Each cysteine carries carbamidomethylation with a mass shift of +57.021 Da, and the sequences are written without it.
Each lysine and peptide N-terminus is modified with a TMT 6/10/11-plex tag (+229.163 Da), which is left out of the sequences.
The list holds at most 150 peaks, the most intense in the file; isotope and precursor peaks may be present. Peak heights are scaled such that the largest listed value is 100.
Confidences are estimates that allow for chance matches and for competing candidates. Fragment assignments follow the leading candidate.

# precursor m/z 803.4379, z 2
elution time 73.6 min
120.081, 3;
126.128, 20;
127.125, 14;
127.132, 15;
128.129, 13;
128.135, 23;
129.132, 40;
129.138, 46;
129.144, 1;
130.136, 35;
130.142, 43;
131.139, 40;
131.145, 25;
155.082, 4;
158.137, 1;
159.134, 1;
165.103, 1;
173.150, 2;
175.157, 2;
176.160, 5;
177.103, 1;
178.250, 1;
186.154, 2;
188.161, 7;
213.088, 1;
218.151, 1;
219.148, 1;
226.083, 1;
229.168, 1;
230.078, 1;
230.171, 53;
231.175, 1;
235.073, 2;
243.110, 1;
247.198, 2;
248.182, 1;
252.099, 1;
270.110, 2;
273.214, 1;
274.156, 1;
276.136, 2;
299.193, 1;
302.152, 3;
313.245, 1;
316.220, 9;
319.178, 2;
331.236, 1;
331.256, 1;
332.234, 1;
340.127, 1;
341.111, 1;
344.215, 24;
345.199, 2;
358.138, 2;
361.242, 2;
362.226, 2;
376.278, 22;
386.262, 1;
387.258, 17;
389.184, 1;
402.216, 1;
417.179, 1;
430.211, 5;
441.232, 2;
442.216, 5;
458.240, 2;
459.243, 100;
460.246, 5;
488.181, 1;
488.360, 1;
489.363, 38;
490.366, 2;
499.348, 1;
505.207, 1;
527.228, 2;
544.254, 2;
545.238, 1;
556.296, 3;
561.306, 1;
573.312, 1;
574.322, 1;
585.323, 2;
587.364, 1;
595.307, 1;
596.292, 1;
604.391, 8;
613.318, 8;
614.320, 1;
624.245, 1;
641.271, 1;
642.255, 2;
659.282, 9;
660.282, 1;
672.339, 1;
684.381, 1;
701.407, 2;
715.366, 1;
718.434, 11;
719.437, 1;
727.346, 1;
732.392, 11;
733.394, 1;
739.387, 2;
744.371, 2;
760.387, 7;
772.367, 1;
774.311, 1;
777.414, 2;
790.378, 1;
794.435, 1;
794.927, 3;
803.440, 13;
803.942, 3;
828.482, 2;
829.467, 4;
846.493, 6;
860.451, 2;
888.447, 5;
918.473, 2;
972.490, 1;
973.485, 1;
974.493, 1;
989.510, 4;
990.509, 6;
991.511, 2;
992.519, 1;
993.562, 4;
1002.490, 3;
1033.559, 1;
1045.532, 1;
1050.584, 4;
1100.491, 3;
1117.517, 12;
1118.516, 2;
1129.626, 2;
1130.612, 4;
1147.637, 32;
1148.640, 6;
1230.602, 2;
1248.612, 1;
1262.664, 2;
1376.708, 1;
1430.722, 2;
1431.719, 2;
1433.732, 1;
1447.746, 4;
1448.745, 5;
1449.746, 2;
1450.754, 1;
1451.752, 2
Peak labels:
376.278  y1
489.363  y2
604.391  y3
718.434  y4
846.493  y5
993.562  y6
1050.584  y7
1147.637  y8
1262.664  y9
344.215  b1
459.243  b2
556.296  b3
613.318  b4
760.387  b5
888.447  b6
1002.490  b7
1117.517  b8
1230.602  b9
587.364  y3-NH3
701.407  y4-NH3
828.482  y5-H2O
829.467  y5-NH3
1033.559  y7-NH3
1129.626  y8-H2O
1130.612  y8-NH3
441.232  b2-H2O
442.216  b2-NH3
595.307  b4-H2O
596.292  b4-NH3
1100.491  b8-NH3
316.220  a1
585.323  a4
732.392  a5
860.451  a6
974.493  a7
794.435  parent-H2O 2+
794.927  parent-NH3 2+
803.440  parent 2+
155.082  int. PG
213.088  int. DP
230.078  int. ND
243.110  int. QN
270.110  int. DPG
276.136  int. FQ
302.152  int. PGF
358.138  int. QND
417.179  int. DPGF
430.211  int. PGFQ
505.207  int. FQND
544.254  int. PGFQN
659.282  int. PGFQND
120.081  imm F
230.171  whole tag
126.128  reporter ion
127.125  reporter ion
127.132  reporter ion
128.129  reporter ion
128.135  reporter ion
129.132  reporter ion
129.138  reporter ion
129.144  reporter ion
130.136  reporter ion
130.142  reporter ion
131.139  reporter ion
131.145  reporter ion
231.175  whole tag 13C
460.246  b2 13C
490.366  y2 13C
614.320  b4 13C
660.282  int. PGFQND 13C
719.437  y4 13C
733.394  a5 13C
803.942  parent 2+ 13C
1118.516  b8 13C
1148.640  y8 13C
ID: NDPGFQNDLK
Confidence: 99%
Modified residues: only the fixed ones | Chemical formula: C65[13C]8H114N16[15N]2O22 | Calculated monoisotopic mass: 1604.8564 Da | Backbone bonds with an ion: 9 of 9 | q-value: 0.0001 | Source protein: Tryptophan synthase beta chain (trpB, B8FVH6) | Protein positions: 43-52 | Protein's organism: Desulfitobacterium hafniense | Measured neutral mass: 1604.861 Da | Order taken from the database: none

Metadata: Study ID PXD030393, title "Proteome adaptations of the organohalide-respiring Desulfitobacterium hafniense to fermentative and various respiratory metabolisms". Organism(s): Desulfitobacterium hafniense DCB-2. Recorded for this sample: strain: DCB-2; material: cells; extract: OFF-Gel peptide fraction; fraction: 01. Cleavage enzyme: trypsin. Spectra were recorded on Orbitrap Fusion Lumos using HCD fragmentation.